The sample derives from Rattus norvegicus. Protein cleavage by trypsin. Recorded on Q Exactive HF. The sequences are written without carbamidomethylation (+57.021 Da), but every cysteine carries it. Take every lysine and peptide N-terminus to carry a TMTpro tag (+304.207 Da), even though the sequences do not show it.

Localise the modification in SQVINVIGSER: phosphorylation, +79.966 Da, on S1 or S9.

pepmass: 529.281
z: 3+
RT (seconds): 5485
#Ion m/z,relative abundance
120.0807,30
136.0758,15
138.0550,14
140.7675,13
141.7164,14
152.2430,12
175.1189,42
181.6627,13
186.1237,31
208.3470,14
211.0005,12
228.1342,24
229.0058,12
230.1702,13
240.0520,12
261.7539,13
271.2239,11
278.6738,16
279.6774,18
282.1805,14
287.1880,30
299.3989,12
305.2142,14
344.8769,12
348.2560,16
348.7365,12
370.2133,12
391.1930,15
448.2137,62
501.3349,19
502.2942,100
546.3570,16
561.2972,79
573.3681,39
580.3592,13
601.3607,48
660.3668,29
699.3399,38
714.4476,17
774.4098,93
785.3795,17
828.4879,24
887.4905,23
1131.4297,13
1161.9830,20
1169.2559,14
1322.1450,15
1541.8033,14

Localization to S1 is in line with y4+ at 448.2137, y5+ at 561.2972 and y7+ at 774.4098; localization to S9 is not. Site assignment: S1 (S(ph)QVINVIGSER).

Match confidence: 99%
Interpreted peaks:
| m/z | ion |
|---|---|
| 502.2942 | b2-H3PO4+ |
| 774.4098 | y7+ |
| 561.2972 | y5+ |
| 448.2137 | y4+ |
| 601.3607 | b3-H3PO4+ |
| 175.1189 | y1+ |
| 699.3399 | b3+ |
| 660.3668 | y6+ |
| 828.4879 | b5-H3PO4+ |
| 228.1342 | int. QV |
| 887.4905 | y8+ |
| 714.4476 | b4-H3PO4+ |
| 391.1930 | y3+ |
| 305.2142 | tag ion |